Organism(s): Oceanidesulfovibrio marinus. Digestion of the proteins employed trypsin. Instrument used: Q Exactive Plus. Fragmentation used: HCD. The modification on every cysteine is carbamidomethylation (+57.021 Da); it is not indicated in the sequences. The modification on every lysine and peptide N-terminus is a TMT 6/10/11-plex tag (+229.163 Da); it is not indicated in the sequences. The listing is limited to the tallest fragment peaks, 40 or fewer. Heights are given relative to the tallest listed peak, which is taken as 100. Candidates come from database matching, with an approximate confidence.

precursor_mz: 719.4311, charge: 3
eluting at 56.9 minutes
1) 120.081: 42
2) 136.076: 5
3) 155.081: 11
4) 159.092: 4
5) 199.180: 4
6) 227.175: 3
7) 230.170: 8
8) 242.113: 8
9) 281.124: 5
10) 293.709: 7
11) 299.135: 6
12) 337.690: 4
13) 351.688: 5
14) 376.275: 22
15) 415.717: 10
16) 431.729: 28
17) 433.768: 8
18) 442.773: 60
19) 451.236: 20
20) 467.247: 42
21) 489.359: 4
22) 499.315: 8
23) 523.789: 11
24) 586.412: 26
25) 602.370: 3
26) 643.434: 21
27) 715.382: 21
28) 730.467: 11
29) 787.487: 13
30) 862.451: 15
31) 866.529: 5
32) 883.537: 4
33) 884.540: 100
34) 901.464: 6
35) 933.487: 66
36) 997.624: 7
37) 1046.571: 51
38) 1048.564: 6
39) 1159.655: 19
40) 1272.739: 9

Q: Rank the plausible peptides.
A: IGGEEFAIILPGSGPLK (0.99)

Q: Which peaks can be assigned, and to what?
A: F immonium (120.081), PG internal (155.081), II-CO internal (199.180), II internal (227.175), cleaved tag (230.170), PGS internal (242.113), y_3^2+ (293.709), PGSG internal (299.135), y_1 (376.275), y_7-H2O^2+ (433.768), y_7^2+ (442.773), y_2 (489.359), y_8^2+ (499.315), y_3 (586.412), y_4 (643.434), b_5 (715.382), y_5 (730.467), y_6 (787.487), b_6 (862.451), y_7-H2O (866.529), y_7 (884.540), b_7 (933.487), y_8 (997.624), b_8 (1046.571), b_9 (1159.655), b_10 (1272.739)

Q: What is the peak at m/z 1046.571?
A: The peak at m/z 1046.571 belongs to b_8, i.e. the first 8 residues (IGGEEFAI), charge 1+.

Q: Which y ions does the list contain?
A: y1, y2, y3, y4, y5, y6, y7 and y8.

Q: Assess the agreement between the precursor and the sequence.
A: Calc. m/z 719.4292, error +2.6 ppm.